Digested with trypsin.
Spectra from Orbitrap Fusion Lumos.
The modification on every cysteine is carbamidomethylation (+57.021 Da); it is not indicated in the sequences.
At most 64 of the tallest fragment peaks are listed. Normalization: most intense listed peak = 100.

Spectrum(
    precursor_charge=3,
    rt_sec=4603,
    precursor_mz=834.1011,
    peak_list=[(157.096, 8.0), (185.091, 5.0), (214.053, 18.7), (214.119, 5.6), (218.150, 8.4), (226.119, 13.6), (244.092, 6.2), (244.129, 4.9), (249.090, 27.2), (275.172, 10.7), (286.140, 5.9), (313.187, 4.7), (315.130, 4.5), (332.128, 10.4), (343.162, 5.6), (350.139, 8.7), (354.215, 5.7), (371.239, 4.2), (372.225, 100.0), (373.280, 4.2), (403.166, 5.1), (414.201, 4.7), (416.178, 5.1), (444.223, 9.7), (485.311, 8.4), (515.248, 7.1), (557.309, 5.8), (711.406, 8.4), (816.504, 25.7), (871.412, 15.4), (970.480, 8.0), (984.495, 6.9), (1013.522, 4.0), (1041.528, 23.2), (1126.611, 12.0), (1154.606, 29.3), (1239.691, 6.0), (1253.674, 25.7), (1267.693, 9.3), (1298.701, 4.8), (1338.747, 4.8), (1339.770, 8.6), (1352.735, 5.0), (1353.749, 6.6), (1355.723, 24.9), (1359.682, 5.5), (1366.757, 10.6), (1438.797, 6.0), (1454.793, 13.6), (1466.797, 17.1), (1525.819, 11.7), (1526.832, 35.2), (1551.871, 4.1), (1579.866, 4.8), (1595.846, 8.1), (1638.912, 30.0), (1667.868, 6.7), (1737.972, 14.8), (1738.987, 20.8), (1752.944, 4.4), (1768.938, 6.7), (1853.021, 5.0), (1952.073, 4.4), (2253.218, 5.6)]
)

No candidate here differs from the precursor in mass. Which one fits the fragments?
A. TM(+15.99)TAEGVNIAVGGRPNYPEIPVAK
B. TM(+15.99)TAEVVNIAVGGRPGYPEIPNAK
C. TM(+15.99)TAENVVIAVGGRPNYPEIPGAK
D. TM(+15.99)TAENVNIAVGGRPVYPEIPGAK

Option C. The b and y ions that match come to 4 for A, 10 for B, 14 for C and 9 for D.

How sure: 99%
Matched peaks: y4 at 372.225, y16 at 1638.912, b2 at 249.090, y13 at 1355.723, y17 M+1 at 1738.987, y17 at 1737.972, internal PGA at 226.119, y14 at 1454.793, y22(2+) at 1126.611, y15 at 1525.819, y3 at 275.172, b3-H2O at 332.128, b3 at 350.139, y2 at 218.150, y5 at 485.311, y7 at 711.406, internal VG at 157.096, internal EN at 244.092, b3-CH4SO at 286.140, y4-H2O at 354.215, internal NV at 214.119, internal ENV at 343.162, b4-H2O at 403.166, internal TAEN at 416.178, b2-CH4SO at 185.091, y12 at 1298.701, internal AENV at 414.201, internal NVV at 313.187, internal AEN at 315.130